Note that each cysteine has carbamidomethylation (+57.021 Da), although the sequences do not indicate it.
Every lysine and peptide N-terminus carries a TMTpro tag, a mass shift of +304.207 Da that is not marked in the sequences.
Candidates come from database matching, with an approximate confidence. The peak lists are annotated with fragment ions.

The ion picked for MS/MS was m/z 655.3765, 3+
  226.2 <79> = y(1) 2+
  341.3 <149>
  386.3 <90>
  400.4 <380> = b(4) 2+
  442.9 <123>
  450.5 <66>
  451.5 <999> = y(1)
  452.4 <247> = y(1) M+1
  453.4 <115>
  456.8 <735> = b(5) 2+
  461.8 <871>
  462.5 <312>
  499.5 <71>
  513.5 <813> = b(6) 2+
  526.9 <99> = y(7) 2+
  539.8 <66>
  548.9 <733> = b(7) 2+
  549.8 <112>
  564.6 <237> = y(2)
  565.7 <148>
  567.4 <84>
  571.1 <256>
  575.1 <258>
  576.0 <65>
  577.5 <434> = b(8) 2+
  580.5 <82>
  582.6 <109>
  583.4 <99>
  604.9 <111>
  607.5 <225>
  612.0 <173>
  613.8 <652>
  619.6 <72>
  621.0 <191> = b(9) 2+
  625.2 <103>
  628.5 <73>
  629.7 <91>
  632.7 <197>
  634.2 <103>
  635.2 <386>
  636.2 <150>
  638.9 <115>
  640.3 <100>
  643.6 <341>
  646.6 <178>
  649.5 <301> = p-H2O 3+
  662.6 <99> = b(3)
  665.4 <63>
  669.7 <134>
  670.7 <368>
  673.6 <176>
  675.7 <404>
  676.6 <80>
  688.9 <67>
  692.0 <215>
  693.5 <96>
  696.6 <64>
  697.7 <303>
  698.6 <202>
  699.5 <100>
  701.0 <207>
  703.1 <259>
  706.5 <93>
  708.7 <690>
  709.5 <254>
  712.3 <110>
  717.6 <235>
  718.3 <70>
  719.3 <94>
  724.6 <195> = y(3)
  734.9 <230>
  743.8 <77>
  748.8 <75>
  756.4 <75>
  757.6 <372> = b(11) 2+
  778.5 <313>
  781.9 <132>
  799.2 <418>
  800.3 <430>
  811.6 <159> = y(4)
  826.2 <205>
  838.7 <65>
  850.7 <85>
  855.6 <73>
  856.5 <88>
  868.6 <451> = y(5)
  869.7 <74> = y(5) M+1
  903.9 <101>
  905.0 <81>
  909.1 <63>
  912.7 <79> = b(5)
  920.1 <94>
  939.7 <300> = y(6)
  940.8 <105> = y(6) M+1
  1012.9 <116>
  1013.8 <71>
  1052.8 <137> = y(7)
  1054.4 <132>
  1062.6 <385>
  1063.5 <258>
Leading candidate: LEDHLLAGSCLK (99%)
Elemental formula: C74[13C]14H148N18[15N]4O25S | Source protein: Probable helicase senataxin (SETX, Q7Z333) | Position in protein: 679-690 | Residues whose order the peaks leave open: L1-D3

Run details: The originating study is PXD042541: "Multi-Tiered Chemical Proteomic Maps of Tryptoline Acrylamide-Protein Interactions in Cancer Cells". The origin of the sample is Homo sapiens. Conditions of this sample: strain: Ramos; material: cells. Cleavage enzyme: trypsin. Spectra were acquired by CID fragmentation. Fragments were measured at unit resolution, so match them within 0.5 m/z.